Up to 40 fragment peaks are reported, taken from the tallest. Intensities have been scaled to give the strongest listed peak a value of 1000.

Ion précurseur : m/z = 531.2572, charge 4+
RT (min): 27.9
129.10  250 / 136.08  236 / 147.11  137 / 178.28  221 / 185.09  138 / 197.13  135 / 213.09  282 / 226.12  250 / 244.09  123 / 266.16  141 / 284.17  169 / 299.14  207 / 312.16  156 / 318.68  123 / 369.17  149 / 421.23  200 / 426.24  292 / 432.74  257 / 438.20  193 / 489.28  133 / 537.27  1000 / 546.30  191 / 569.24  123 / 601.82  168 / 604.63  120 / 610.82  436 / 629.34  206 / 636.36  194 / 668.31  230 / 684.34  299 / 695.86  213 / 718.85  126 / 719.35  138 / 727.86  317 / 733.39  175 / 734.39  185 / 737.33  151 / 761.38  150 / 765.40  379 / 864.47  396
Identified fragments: 129.10 -> y1-H2O+, 147.11 -> y1+, 185.09 -> int. PD-CO, 197.13 -> b2+, 213.09 -> int. PD, 226.12 -> int. PQ, 244.09 -> int. EN, 266.16 -> y2-H2O+, 284.17 -> y2+, 312.16 -> b3+, 318.68 -> y5++, 421.23 -> y3+, 432.74 -> y7++, 438.20 -> int. PDPQ, 489.28 -> y8++, 537.27 -> b5+, 546.30 -> y9++, 569.24 -> int. PDPQM, 601.82 -> y10-H2O++, 610.82 -> y10++, 636.36 -> y5+, 668.31 -> b6+, 684.34 -> y11++, 695.86 -> y12-CH4SO++, 718.85 -> y12-H2O++, 719.35 -> y12-H2O++ iso1, 727.86 -> y12++, 737.33 -> b7-H2O+, 765.40 -> y6+, 864.47 -> y7+
Peptide candidates:
1. VPDPQMSM[+15.9949]ENLVESKHHK (prob. 0.98)
Modified residues: oxidation on M8; Chemical formula: C89H144N26O30S2; Precursor mass error: +0.7 ppm; Matched intensity: 78%; Bond coverage: 14 of 17; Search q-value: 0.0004; From protein: Phosphatidylinositol 3-kinase catalytic subunit type 3 (PIK3C3, Q8NEB9); Order taken from the database: V1-P2, P4-Q5, S14-K15

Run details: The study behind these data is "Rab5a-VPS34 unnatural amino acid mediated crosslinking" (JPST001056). The origin of the sample is Homo sapiens. Recombinant Rab5a(Q79L, S84BrCO6K)-GTP incubated with VPS34 or complex II; crosslinked product excised from SDS-PAGE gel (~126 kDa), in-gel digested; LC-MS/MS on Orbitrap Fusion Lumos for crosslink identification. Sample conditions: material: SDS-PAGE gel band of crosslinked product (~126 kDa); treatment: crosslinking with Rab5a(Q79L)-GTP carrying BrCO6K at position 84; crosslinking partner: VPS34 complex II. Proteins were digested with trypsin. MS used: Orbitrap Fusion Lumos.